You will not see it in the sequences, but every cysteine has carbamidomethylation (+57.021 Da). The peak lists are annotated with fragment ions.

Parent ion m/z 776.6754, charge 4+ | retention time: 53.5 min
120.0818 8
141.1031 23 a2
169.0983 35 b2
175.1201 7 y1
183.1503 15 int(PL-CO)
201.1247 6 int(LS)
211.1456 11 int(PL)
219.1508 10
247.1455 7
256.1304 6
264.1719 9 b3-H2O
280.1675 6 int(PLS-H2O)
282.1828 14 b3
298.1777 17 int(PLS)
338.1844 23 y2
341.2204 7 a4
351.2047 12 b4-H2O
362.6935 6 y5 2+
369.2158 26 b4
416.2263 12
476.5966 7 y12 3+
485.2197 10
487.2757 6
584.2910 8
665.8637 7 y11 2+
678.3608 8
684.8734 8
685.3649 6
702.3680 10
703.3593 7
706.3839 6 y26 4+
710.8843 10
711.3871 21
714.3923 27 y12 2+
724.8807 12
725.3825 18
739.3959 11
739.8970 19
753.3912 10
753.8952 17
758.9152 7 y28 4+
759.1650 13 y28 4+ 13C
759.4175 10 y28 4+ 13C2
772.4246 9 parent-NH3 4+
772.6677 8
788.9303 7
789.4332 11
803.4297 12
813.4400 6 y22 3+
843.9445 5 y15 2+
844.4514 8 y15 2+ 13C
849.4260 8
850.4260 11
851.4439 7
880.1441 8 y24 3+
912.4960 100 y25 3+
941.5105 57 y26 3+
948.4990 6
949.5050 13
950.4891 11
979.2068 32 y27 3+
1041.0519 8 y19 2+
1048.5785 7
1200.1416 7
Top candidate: APLSPSLNSRPSPISATPPALVPETREYR - 0.90
Modifications: none | Monoisotopic mass: 3102.6462 Da | Matched intensity: 62% | Species: Homo sapiens | Observed mass: 3102.672 Da | Order taken from the database: S6-L7, N8-R10, P11-I14, S15-T17, P19-E24, T25-E27

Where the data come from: Sample origin: Homo sapiens. The digesting enzyme was trypsin. Fragmentation technique: HCD.